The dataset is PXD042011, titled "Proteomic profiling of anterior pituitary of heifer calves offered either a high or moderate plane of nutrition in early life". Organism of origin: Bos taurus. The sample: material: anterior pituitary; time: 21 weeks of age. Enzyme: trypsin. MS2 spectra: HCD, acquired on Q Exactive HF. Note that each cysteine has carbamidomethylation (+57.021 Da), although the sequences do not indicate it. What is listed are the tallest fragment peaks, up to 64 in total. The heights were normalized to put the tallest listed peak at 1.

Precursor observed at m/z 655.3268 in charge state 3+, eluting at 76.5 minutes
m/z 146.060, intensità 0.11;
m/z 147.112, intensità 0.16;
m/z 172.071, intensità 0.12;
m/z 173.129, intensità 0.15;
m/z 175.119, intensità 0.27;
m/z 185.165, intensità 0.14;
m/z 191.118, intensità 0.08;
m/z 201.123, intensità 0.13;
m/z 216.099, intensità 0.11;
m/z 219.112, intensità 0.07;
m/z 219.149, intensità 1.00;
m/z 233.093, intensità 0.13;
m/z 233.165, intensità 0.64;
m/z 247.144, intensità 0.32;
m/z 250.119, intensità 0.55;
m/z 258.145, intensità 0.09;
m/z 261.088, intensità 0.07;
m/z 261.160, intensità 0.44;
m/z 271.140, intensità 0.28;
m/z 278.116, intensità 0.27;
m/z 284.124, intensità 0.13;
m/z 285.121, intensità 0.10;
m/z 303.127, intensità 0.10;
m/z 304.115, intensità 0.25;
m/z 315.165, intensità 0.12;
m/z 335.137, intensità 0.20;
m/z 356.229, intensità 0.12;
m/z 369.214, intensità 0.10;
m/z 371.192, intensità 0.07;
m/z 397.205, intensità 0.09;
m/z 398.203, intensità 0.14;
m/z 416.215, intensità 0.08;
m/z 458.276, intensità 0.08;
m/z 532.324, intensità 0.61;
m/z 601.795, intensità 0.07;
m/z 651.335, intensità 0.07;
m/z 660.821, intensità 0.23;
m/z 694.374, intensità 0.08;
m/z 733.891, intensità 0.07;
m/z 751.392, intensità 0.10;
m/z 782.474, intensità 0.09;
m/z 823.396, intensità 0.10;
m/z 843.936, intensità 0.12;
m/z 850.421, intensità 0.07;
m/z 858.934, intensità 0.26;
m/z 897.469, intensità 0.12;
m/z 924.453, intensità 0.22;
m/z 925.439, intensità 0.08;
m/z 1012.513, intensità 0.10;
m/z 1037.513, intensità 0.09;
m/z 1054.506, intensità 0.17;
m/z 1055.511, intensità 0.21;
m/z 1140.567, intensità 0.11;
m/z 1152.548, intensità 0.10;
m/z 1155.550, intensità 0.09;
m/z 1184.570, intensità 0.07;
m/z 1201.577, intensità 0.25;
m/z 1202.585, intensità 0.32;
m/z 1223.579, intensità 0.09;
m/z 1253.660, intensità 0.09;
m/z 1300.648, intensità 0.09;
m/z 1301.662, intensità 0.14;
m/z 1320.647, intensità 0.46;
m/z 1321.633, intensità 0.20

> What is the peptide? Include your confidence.
NYGYGGVIQDDHIPFLR
Reliability: 99%

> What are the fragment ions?
175.119 = y1 | 250.119 = a2 | 261.088 = b2-NH3 | 278.116 = b2 | 335.137 = b3 | 532.324 = y4 | 733.891 = y13++ | 782.474 = y6 | 843.936 = y15++ | 1012.513 = y8 | 1140.567 = y9 | 1253.660 = y10

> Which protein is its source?
Glutaminyl-peptide cyclotransferase (QPCT, Q28120), residues 296 to 312.

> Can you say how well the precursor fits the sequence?
Expected m/z 655.3269; deviation -0.1 ppm.